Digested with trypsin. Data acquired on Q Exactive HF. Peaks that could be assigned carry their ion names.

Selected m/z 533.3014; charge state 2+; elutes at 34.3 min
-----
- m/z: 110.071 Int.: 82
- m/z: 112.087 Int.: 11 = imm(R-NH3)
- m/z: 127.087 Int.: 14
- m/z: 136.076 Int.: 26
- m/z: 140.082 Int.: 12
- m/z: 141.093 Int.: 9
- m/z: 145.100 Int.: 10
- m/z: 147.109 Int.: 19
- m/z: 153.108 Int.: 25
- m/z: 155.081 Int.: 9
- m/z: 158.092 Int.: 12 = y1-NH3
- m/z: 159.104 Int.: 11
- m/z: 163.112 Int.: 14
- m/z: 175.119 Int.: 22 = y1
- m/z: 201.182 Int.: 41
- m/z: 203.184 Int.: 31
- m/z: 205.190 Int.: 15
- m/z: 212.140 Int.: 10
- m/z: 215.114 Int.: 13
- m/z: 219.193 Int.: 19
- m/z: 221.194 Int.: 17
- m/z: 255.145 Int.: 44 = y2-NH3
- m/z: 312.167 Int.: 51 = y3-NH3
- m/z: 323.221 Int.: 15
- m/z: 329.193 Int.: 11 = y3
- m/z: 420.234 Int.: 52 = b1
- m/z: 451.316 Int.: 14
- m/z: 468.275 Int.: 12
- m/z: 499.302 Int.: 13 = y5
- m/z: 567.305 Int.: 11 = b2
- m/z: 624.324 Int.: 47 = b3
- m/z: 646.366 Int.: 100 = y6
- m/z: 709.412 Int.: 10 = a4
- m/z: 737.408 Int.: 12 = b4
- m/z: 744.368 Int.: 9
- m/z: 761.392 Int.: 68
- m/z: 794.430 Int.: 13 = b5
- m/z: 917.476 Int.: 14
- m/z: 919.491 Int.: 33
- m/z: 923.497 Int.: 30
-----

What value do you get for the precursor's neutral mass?
In daltons, 1064.588, from (m/z − 1.00728) × 2.

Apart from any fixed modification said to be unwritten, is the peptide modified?
Yes, it carries an iTRAQ 8-plex tag on the N-terminus.

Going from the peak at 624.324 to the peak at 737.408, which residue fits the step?
Between the peaks lies a gap of 113.084, matching leucine or isoleucine (L/I), for which the residue mass is 113.084.

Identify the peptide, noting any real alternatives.
(itraq8)-DFGLGPR (confident)

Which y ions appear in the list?
y1, y3, y5 and y6.